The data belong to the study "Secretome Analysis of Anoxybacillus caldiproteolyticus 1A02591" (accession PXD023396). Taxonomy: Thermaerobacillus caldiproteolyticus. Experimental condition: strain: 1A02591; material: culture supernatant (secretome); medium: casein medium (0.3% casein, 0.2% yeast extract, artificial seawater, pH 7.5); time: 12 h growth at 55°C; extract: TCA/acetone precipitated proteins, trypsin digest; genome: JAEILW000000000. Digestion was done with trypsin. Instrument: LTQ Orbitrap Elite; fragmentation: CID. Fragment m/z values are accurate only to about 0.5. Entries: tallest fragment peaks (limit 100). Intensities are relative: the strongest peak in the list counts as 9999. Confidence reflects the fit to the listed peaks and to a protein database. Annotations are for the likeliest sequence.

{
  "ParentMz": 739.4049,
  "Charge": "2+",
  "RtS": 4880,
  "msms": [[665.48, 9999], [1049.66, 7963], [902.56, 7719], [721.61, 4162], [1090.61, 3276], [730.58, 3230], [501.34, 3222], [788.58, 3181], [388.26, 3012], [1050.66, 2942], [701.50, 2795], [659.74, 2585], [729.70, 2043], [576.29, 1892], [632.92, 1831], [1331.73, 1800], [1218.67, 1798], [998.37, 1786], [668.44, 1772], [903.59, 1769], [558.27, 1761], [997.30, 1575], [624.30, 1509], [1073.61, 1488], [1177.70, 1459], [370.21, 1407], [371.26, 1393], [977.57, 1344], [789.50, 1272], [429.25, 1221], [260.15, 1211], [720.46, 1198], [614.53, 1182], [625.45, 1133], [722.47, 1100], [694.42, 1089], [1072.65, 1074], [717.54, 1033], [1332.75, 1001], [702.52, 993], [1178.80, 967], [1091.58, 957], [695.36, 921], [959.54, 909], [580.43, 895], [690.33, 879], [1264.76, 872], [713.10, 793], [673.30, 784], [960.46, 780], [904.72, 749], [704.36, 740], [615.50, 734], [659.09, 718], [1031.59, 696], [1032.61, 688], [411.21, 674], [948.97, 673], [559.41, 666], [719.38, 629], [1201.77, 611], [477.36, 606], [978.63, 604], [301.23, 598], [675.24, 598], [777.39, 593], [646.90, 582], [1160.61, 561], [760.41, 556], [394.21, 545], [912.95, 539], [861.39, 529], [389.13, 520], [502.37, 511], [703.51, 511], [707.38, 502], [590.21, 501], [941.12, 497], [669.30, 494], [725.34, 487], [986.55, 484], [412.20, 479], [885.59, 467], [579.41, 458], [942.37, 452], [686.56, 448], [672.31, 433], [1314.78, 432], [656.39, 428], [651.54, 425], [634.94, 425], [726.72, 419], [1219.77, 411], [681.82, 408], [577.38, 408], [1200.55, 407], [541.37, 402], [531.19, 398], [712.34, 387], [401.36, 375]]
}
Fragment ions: 260.15 [y2] | 301.23 [b4] | 370.21 [y3-H2O] | 388.26 [y3] | 389.13 [y3 M+1] | 411.21 [b5-H2O] | 429.25 [b5] | 501.34 [y4] | 502.37 [y4 M+1] | 558.27 [b6-H2O] | 576.29 [b6] | 577.38 [b6 M+1] | 614.53 [y5] | 632.92 [y11^2] | 668.44 [y12^2] | 672.31 [b7-H2O] | 673.30 [b7-NH3] | 690.33 [b7] | 701.50 [y6] | 702.52 [y6 M+1] | 730.58 [prec-H2O^2] | 760.41 [b8-NH3] | 777.39 [b8] | 788.58 [y7] | 789.50 [y7 M+1] | 885.59 [y8-NH3] | 902.56 [y8] | 903.59 [y8 M+1] | 959.54 [b10-H2O] | 977.57 [b10] | 978.63 [b10 M+1] | 1031.59 [y9-H2O] | 1049.66 [y9] | 1050.66 [y9 M+1] | 1072.65 [b11-H2O] | 1073.61 [b11-NH3] | 1090.61 [b11] | 1091.58 [b11 M+1] | 1160.61 [y10-NH3] | 1177.70 [y10] | 1178.80 [y10 M+1] | 1200.55 [b12-H2O] | 1218.67 [b12] | 1219.77 [b12 M+1] | 1264.76 [y11] | 1314.78 [b13-NH3] | 1331.73 [b13] | 1332.75 [b13 M+1]
Call: AAASQFNSSLIQLK (99%)
Calculated mass: 1476.7936 Da
Mass error: +1.1 ppm
Share of listed intensity explained: 59%
Protein: Putative pyruvate, phosphate dikinase regulatory protein (HNR31_000268, A0A7W0BWK0)
Position in protein: 23-36
Neutral mass: 1476.795 Da
Order not fixed by the main ion series: none